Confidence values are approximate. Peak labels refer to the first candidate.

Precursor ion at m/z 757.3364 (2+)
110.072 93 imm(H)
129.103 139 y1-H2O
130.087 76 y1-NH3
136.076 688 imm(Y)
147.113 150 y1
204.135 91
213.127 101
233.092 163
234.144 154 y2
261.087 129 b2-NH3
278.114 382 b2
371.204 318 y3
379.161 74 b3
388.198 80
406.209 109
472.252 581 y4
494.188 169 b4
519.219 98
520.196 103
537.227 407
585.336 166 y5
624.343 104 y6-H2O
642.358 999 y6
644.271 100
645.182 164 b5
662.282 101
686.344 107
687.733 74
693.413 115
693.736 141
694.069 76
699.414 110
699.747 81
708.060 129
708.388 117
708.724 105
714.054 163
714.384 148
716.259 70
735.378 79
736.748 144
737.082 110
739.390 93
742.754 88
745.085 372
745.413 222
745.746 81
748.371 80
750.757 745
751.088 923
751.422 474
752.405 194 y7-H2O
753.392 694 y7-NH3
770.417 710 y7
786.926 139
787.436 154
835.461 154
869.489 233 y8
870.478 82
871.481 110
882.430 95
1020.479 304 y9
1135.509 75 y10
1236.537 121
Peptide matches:
- YNTDC[Trioxidation]VQGLTHSK 0.90
Elemental formula: C61H96N18O25S; Share of listed intensity explained: 48%; From protein: Sodium/potassium-transporting ATPase subunit alpha-3 (Atp1a3, Q6PIC6); Protein positions: 45-57; Measured neutral mass: 1512.658 Da; Order not fixed by the main ion series: Y1-N2

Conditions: Organism of origin: Mus musculus. Sample details: strain: C57BL/10J; extract: SDS lysate, MED FASP LysC and trypsin digest. Digestion of the proteins employed trypsin. Spectra from Q Exactive HF, fragmentation method HCD.